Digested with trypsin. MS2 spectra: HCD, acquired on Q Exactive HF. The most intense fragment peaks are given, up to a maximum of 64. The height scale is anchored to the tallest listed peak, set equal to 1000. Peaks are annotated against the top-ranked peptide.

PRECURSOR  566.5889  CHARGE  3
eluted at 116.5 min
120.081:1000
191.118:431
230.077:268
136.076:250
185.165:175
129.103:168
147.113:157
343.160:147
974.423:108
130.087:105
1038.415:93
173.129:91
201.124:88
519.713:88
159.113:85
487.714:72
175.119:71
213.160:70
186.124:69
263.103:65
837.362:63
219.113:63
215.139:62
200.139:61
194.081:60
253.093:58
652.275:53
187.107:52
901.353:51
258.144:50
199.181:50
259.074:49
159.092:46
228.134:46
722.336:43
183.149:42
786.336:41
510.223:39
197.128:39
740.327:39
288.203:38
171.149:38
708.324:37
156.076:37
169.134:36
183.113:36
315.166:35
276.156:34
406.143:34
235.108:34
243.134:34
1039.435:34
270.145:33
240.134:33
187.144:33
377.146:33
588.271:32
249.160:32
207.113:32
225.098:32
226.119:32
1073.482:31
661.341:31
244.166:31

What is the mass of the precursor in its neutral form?
Neutral mass = 3 × (m/z − 1.00728) = 1696.745 Da.

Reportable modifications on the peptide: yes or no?
Yes. The peptide carries the following: oxidation on M12.

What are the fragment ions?
y(1) = 147.113 | y(2) = 276.156 | y(4) = 510.223 | y(6) = 786.336 | y(7) = 901.353 | y(8) = 1038.415 | y(8)^2+ = 519.713 | y(12)^2+ = 740.327 | b(2) = 219.113 | y(1)-H2O = 129.103 | y(1)-NH3 = 130.087 | y(2)-H2O = 258.144 | y(6)-CH4SO = 722.336 | y(7)-CH4SO = 837.362 | y(8)-CH4SO = 974.423 | y(8)-CH4SO^2+ = 487.714 | y(12)-CH4SO^2+ = 708.324 | a(2) = 191.118 | internal LV-CO = 185.165 | internal NL-CO = 200.139 | internal LV = 213.160 | internal HD-CO = 225.098 | internal NL = 228.134 | internal DN = 230.077 | internal FD-CO = 235.108 | internal HD = 253.093 | internal FD = 263.103 | internal DNL = 343.160 | internal FDN = 377.146 | immonium F = 120.081

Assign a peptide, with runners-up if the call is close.
AFDNLVHDFESM[Oxidation]EK (almost certain)

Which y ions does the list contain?
y1, y2, y4, y6, y7, y8 and y12.

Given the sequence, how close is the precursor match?
The expected m/z is 566.5874, making the error +2.7 ppm.

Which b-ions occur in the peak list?
b2.